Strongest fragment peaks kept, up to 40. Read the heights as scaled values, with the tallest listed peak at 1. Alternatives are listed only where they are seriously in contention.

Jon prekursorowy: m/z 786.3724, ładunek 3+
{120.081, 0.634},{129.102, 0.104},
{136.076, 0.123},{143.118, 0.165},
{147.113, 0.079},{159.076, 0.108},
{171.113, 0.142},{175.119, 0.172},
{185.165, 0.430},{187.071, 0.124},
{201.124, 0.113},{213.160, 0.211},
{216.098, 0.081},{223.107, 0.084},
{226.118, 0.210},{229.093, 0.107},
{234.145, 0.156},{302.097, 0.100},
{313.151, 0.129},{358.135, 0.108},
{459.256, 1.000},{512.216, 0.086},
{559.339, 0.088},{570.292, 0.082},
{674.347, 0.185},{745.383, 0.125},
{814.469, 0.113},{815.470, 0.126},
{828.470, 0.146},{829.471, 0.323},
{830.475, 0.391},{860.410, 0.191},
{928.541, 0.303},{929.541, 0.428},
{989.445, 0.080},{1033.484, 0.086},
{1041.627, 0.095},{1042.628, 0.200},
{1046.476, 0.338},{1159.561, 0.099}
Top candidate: LVSYEETQTFLGEDASQPQSK [fairly high, 90%]
Modifications: none
Chemical formula: C102H157N25O39
Calculated mass: 2356.1071 Da
Share of listed intensity explained: 63%
Backbone bonds with an ion: 10 of 20
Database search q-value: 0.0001
Observed mass: 2356.095 Da
Matched peaks:
120.081 → imm F
129.102 → y1-H2O
136.076 → imm Y
143.118 → int LG-CO
147.113 → y1
159.076 → int AS
171.113 → int LG
185.165 → a2
187.071 → int GE
213.160 → b2
216.098 → int SQ
226.118 → int QP
234.145 → y2
302.097 → int GED
313.151 → int SQP
459.256 → y4
570.292 → y5-NH3
674.347 → y6
745.383 → y7
860.410 → y8
989.445 → y9
1033.484 → b9-H2O
1046.476 → y10
1159.561 → y11

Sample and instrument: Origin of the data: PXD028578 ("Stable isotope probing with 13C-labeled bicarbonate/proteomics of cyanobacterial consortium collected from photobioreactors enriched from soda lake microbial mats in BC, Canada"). Sample details: organism: cyanobacterial consortium (Candidatus Phormidium alkaliphilum with heterotrophic bacteria); material: cell pellet; treatment: 13C-bicarbonate (2% 13C); setting: stirred photobioreactor, 16:8 h light:dark. Digestion of the proteins employed trypsin. For these measurements the instrument was Q Exactive and fragmentation was done by HCD.